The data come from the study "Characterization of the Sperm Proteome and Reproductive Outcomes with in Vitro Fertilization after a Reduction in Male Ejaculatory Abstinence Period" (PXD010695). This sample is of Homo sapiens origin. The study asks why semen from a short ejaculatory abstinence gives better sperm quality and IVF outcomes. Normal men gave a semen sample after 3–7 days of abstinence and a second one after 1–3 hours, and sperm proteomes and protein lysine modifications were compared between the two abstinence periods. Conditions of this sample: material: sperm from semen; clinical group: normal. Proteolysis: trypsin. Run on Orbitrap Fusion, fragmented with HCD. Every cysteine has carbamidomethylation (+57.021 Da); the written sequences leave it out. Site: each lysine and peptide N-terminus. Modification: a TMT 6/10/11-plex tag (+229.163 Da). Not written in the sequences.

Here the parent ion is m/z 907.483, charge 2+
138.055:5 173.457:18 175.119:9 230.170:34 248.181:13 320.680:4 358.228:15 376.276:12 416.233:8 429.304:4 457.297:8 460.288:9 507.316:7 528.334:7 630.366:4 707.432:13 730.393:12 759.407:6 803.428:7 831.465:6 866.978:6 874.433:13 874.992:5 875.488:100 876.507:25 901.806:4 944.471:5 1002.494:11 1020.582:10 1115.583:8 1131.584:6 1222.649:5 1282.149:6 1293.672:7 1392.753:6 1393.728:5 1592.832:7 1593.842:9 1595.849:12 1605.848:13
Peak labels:
prec-CH4SO(2+): 875.488
intact tag: 230.170
b(1): 358.228
y(4): 707.432
b(5): 730.393
y(1): 376.276
y(7)-CH4SO: 1020.582
b(2): 457.297
y(2): 507.316
b(3): 528.334
y(10)-CH4SO: 1293.672
b(7)-CH4SO: 944.471
a(2): 429.304
Match: QVASDM[Oxidation]MVSLMK
How sure: tentative
Other candidates: QVASDMM[Oxidation]VSLMK (tentative)
From protein: A-kinase anchor protein 4 (AKAP4, Q5JQC9)
Taxon: Homo sapiens
Observed mass: 1812.951 Da